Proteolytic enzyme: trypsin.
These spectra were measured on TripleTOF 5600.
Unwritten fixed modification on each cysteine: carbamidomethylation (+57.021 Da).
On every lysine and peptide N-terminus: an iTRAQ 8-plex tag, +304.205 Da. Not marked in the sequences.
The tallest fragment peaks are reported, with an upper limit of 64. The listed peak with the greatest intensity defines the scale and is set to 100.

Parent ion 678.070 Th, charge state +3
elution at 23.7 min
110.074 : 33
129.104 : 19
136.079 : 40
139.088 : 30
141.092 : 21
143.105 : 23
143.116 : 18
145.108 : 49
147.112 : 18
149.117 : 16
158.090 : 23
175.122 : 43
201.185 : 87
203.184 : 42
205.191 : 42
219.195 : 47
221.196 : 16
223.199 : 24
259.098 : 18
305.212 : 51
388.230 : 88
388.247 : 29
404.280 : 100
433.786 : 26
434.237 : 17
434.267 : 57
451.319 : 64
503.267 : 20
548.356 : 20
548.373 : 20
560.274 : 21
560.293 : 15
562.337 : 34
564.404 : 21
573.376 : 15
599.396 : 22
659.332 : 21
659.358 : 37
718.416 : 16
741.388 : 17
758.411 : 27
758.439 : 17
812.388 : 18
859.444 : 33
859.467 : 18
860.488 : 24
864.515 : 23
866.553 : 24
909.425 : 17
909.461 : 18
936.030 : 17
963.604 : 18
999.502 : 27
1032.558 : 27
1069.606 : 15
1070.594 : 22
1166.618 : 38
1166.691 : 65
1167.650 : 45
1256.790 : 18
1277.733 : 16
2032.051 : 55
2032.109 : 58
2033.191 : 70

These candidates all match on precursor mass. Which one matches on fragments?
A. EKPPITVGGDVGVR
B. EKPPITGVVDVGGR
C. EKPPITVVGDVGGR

Answer: C
b and y ion matches: 8 for A, 9 for B and 11 for C.

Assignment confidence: 99%
Peak assignments:
158.090: y(1)-NH3
175.122: y(1)
305.212: intact tag
388.230: y(4)
433.786: b(2) 2+
503.267: y(5)
560.274: y(6)
659.358: y(7)
741.388: y(8)-NH3
758.411: y(8)
859.467: y(9)
866.553: b(2)
963.604: b(3)
1069.606: y(11)
1256.790: b(6)-H2O